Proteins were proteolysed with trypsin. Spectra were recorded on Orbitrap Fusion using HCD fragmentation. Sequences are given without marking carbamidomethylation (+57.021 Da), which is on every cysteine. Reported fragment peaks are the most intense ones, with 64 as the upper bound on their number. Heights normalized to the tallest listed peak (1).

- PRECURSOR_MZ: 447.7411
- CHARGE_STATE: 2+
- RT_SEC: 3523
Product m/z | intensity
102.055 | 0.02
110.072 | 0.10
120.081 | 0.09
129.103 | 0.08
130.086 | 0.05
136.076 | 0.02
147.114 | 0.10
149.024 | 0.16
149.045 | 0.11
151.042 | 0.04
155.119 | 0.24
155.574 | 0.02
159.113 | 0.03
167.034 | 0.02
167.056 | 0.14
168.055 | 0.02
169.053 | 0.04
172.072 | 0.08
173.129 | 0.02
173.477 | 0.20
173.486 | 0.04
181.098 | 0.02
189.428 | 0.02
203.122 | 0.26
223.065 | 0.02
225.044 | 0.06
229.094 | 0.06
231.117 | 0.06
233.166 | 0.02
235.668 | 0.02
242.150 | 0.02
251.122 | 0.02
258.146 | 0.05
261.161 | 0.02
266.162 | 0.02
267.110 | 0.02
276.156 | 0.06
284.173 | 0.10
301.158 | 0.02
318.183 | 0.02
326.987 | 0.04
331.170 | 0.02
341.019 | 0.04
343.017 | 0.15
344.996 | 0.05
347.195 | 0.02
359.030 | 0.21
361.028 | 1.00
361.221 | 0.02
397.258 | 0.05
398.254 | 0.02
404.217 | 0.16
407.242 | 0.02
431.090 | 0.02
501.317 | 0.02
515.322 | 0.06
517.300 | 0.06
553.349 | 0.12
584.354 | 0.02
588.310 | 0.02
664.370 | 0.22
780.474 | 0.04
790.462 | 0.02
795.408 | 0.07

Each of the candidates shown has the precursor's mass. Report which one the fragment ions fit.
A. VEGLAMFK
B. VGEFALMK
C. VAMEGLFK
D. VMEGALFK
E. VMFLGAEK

It's E: VMFLGAEK. b and y ions matched to peaks: 2 for A, 2 for B, 2 for C, 4 for D and 8 for E.

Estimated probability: 0.99
Assigned peaks:
| m/z | ion |
|---|---|
| 203.12 | a2 |
| 664.37 | y6 |
| 404.22 | y4 |
| 147.11 | y1 |
| 120.08 | Imm-F |
| 129.10 | y1-H2O |
| 795.41 | y7 |
| 517.30 | y5 |
| 231.12 | b2 |
| 276.16 | y2 |
| 130.09 | y1-NH3 |
| 258.15 | y2-H2O |
| 318.18 | internal FLG |
| 102.06 | Imm-E |
| 242.15 | internal LGA |
| 347.20 | y3 |
Another precursor seems to contribute: NGGIGVIHK, charge 2, m/z 447.76; its peaks: b2 172.07, b3 229.09, y2 284.17, y3 397.26, y5 553.35, y8 780.47